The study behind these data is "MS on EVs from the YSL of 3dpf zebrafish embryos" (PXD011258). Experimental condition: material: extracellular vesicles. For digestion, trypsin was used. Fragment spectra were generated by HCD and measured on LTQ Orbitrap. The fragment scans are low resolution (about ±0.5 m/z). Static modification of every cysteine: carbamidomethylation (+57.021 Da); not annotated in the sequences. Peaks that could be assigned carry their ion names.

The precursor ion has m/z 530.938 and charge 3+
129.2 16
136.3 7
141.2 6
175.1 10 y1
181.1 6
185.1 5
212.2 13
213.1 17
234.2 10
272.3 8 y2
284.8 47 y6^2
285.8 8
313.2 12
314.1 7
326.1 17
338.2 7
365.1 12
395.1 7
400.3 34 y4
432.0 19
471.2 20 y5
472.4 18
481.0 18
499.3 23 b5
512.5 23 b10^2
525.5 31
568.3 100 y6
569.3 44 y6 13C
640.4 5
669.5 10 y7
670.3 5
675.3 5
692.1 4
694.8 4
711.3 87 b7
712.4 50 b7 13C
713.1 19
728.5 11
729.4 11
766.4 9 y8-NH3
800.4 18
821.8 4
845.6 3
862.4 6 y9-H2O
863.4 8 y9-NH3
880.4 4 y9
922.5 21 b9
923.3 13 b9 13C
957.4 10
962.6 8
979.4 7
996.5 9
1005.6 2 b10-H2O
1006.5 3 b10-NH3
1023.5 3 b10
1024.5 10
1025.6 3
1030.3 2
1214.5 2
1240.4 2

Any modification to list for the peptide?
No.

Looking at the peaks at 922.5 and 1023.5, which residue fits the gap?
A difference of 101.0 is observed; it matches threonine (T), residue mass 101.0.

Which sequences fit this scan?
RGPSTPDPNTPAGAPR
Confidence in the match: 99%
Next best: none